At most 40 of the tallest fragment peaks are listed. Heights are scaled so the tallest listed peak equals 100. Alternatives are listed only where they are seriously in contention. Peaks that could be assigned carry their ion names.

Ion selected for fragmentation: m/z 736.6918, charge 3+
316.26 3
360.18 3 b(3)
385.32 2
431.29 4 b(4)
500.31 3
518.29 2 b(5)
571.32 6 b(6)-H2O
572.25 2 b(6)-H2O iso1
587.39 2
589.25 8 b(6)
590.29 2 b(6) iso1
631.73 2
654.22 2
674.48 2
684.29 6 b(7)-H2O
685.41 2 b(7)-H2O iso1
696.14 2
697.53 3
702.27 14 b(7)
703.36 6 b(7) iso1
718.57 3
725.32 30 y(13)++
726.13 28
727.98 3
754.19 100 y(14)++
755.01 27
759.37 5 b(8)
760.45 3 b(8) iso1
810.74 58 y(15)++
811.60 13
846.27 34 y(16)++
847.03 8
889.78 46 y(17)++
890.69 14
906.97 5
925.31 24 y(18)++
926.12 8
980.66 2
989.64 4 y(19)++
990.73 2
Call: DDEASAIGGMQLDASFSPIKR 90%
Molecular formula: C93H150N26O34S | Calculated mass: 2207.0528 Da | Matched intensity: 73% | Bonds covered: 7 of 20 | Order not fixed by the main ion series: G9-R21

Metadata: The study's record names Bathymodiolus thermophilus and Bathymodiolus azoricus. Experimental condition: material: gill tissue. The digestion used trypsin. Low-resolution MS/MS; allow 0.5 m/z on fragment masses.